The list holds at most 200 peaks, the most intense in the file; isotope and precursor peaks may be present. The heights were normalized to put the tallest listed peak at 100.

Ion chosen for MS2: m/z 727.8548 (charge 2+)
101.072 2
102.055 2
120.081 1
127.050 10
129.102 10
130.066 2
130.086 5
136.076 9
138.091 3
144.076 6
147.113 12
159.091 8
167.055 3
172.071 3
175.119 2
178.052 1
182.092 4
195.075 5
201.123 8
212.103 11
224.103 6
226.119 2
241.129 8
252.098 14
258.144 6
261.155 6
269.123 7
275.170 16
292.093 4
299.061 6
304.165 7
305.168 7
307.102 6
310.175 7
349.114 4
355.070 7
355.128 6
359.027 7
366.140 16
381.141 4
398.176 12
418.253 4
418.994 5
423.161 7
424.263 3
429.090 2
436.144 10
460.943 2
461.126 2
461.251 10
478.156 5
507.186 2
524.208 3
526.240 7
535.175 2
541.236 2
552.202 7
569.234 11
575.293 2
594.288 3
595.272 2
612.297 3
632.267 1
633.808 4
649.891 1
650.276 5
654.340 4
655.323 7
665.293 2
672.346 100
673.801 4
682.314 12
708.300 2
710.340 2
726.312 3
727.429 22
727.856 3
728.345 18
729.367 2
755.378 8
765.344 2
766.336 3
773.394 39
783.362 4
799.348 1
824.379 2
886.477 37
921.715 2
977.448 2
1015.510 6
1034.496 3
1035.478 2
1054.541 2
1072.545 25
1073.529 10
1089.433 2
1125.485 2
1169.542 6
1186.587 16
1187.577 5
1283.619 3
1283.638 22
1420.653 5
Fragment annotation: none made
Leading candidate: unknown
Neutral mass: 1453.695 Da

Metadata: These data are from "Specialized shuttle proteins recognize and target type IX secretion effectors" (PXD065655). The specimen is from Flavobacterium johnsoniae. Protein digestion was performed with trypsin. Acquisition was done on Q Exactive Plus. Processing: isotope clusters collapsed and converted to charge 1; other peaks left as measured.